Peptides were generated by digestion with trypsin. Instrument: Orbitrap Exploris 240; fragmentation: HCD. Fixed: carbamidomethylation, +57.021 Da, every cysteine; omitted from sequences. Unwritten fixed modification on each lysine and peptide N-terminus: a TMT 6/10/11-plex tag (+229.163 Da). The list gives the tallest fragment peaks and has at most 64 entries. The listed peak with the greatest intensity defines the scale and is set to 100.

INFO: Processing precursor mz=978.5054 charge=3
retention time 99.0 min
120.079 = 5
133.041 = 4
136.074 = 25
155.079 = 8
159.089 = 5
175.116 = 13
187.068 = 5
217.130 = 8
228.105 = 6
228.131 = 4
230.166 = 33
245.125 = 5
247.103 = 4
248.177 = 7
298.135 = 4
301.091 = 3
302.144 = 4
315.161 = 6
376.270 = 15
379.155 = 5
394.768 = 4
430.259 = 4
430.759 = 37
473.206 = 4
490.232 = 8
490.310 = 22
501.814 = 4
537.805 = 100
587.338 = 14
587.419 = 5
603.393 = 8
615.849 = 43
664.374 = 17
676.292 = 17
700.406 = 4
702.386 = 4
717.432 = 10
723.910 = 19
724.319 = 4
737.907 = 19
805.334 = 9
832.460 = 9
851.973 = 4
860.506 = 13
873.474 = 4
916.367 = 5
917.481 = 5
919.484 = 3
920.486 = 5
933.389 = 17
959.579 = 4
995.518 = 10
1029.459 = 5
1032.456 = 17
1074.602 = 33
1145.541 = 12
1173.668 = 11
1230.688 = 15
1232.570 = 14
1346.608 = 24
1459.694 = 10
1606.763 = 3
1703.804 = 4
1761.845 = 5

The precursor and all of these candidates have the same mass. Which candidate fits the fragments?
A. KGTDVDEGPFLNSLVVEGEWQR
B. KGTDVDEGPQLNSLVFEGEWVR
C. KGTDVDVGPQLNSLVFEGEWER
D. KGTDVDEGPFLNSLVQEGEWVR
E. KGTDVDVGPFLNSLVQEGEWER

Pick E, KGTDVDVGPFLNSLVQEGEWER. Series b and y, matched ions: 7 for A, 7 for B, 16 for C, 7 for D and 22 for E.

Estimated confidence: very strong
What each peak is: immonium F at 120.08, internal GP at 155.08, immonium W at 159.09, y1 at 175.12, internal EG at 187.07, internal PF-CO at 217.13, internal LN at 228.13, tag ion at 230.17, internal PF at 245.13, internal GPF at 302.14, internal LNS at 315.16, b4++ at 430.76, y3-NH3 at 473.21, y3 at 490.23, b6++ at 537.81, b7++ at 587.34, b1 at 587.42, b8++ at 615.85, b9++ at 664.37, y5 at 676.29, b10++ at 737.91, y6 at 805.33, b4 at 860.51, y7-NH3 at 916.37, y7 at 933.39, b5 at 959.58, y8 at 1032.46, b6 at 1074.60, y9 at 1145.54, b7 at 1173.67, b8 at 1230.69, y10 at 1232.57, y11 at 1346.61, y12 at 1459.69, y13 at 1606.76, y14 at 1703.80